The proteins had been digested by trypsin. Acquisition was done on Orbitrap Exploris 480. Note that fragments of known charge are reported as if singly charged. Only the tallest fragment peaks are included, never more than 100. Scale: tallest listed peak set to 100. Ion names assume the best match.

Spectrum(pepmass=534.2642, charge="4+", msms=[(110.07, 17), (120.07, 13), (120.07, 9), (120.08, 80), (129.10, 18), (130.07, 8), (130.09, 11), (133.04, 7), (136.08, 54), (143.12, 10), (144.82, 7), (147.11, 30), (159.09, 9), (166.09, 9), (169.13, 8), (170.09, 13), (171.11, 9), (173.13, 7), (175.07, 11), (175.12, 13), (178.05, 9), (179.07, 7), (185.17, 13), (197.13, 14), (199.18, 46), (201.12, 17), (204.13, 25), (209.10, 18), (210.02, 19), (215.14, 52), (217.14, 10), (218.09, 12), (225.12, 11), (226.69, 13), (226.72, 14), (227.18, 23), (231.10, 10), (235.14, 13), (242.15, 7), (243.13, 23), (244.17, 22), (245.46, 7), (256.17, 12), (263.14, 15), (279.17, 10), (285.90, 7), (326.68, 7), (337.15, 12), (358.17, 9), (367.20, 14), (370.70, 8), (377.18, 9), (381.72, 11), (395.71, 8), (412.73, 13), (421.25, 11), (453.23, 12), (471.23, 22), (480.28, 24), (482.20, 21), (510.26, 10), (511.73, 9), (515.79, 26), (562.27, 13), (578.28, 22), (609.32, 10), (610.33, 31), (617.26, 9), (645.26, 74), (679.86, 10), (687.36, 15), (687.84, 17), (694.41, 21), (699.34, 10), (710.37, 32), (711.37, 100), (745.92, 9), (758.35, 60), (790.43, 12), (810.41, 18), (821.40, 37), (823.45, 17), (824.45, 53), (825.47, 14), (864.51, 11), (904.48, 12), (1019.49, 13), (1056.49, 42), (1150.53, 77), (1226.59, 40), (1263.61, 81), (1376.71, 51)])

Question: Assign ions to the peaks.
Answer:
ion	m/z
y1	147.11
y2	244.17
y8	904.48
y9	1019.49
y9++	510.26
y10	1150.53
y11	1263.61
y12	1376.71
b2	209.10
b5	482.20
b6	645.26
b7	758.35
y1-H2O	129.10
y1-NH3	130.09
y12-H2O++	679.86
a6	617.26
imm(H)	110.07
imm(Y)	136.08

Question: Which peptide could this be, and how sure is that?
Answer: HATGN(deam)YIIIMDADLSHHPK
Assignment confidence: probable

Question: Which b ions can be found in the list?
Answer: b2, b5, b6 and b7.

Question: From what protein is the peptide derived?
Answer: Dolichol-phosphate mannosyltransferase subunit 1 (DPM1, O60762), residues 108 to 126.

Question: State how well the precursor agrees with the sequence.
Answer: The m/z calculates to 534.2651, so the error is -1.7 ppm.

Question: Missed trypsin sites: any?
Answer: None were missed.